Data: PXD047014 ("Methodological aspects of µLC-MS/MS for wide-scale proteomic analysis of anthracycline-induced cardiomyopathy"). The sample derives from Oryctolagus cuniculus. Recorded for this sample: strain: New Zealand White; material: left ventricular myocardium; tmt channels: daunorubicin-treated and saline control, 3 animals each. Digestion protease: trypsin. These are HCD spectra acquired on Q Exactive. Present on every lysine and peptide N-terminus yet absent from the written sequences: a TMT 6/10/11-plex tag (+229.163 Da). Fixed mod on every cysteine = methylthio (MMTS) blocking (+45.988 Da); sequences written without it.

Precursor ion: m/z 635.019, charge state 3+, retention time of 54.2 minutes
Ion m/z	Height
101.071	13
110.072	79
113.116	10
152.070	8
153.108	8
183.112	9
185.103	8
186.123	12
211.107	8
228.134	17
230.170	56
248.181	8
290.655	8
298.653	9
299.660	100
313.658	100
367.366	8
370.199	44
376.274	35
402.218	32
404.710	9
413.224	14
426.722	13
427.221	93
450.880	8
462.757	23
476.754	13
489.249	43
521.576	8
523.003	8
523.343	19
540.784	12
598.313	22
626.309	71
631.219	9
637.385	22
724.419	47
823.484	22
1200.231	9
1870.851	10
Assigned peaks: 376.27: y1; 523.34: y2; 637.39: y3; 724.42: y4; 823.48: y5; 402.22: b2; 489.25: b3; 626.31: b4; 313.66: b4^2+; 370.20: b5^2+; 427.22: b6^2+; 476.75: b7^2+; 540.78: b8^2+; 598.31: a4; 228.13: int(LN); 101.07: immonium Q; 110.07: immonium H; 230.17: cleaved tag
What it could be: {"GDSHLNVQVSNFK": "confident, 99%"}
Modifications: only the fixed ones
Elemental formula: C78[13C]8H137N21[15N]2O25
Intensity explained: 71%
Bond coverage: 11 of 12